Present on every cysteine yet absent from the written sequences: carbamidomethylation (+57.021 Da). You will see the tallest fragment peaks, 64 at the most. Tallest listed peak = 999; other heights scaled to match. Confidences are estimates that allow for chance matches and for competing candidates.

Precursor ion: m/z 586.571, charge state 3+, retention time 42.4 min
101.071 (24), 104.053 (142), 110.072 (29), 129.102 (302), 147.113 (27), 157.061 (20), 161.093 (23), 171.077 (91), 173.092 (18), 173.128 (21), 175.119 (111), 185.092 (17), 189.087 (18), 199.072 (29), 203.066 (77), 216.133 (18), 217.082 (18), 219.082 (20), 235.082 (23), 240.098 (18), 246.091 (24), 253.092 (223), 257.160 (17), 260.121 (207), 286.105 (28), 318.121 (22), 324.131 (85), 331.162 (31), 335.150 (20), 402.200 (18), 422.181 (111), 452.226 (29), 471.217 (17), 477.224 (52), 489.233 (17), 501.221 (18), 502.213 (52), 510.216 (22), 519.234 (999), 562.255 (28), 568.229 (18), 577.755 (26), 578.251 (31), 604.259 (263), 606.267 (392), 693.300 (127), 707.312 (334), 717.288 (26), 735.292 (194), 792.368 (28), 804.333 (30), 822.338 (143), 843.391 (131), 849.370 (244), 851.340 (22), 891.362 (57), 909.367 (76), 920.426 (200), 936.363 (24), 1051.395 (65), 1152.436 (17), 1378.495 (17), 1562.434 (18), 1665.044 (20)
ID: KSDASDMNSDTSPSCR (prob. 0.99)
Modifications: only the fixed ones; Share of listed intensity explained: 66%; Cleavages seen: 14 of 15; Protein: Proline and serine-rich protein 2 (PROSER2, Q86WR7); Taxon: Homo sapiens; Residues whose order the peaks leave open: K1-S2
Matched peaks:
104.053,imm. M
161.093,internal TS-28
171.077,internal TS-18
175.119,y1
185.092,internal SP
189.087,internal TS
199.072,internal DT-18
203.066,internal SD
216.133,b2
217.082,internal DT
246.091,internal MN
260.121,y4(2+)
318.121,y2-17
331.162,b3
335.150,y2
402.200,b4
422.181,y3
471.217,b5-18
489.233,b5
501.221,y4-18
502.213,y4-17
519.234,y4
604.259,b6
606.267,y5
707.312,y6
717.288,b7-18
735.292,b7
804.333,y7-18
822.338,y7
891.362,y8-18
909.367,y8
936.363,b9
1051.395,b10
1152.436,b11

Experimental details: Sample source (organism): Homo sapiens. Sample conditions: material: cell line; strain: PEO1. Digestion protease: trypsin. The fragmentation method was HCD.